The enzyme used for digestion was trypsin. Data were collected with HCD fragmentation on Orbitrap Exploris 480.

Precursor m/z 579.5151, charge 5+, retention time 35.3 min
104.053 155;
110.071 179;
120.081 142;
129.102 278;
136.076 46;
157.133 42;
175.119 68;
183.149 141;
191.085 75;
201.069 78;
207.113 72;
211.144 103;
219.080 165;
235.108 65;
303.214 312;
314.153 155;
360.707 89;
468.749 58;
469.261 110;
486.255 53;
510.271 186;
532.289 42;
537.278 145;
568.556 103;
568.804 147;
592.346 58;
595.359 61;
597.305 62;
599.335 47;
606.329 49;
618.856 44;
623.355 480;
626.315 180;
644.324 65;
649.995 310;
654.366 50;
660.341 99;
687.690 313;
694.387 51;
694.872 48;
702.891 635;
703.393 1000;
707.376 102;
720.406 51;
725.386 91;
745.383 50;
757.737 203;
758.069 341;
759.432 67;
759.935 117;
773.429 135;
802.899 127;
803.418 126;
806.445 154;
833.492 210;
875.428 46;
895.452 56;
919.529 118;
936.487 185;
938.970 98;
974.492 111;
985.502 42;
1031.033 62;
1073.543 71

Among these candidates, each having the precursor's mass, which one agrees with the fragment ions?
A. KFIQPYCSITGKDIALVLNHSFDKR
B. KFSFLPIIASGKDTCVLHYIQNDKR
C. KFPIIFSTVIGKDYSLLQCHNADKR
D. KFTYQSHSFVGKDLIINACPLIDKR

Candidate B, KFSFLPIIASGKDTCVLHYIQNDKR.

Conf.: 99%
Explained peaks: b13 2+ iso1 (703.39); b13 2+ (702.89); b5 (623.36); y20 3+ iso1 (758.07); y18 3+ (687.69); y2 (303.21); y17 3+ (650.00); b7 (833.49); y20 3+ (757.74); b4 (510.27); y7 (936.49); y16 3+ (626.32); imm(H) (110.07); y8 2+ (537.28); imm(F) (120.08); internal-LP-CO (183.15); y6 (773.43); y13 2+ (802.90); y17 2+ (974.49); internal-LP (211.14); y5 (660.34); y16 2+ (938.97); y19 3+ (725.39); b6 2+ (360.71); internal-FS-CO (207.11); y8 (1073.54); y1 (175.12); internal-FS (235.11); y15 3+ (597.31); y18 2+ (1031.03); a5 (595.36); y7 2+ (468.75); y15 2+ (895.45); b13-NH3 2+ (694.39); b6 (720.41); y12 2+ (745.38); b5-NH3 (606.33); imm(Y) (136.08); y4 (532.29)
Probably co-isolated: MSIPSTSLLVDSMVKK [z=3] - b2 (219.08); y5 (592.35); y6 (707.38); y7 (806.45); y8 (919.53)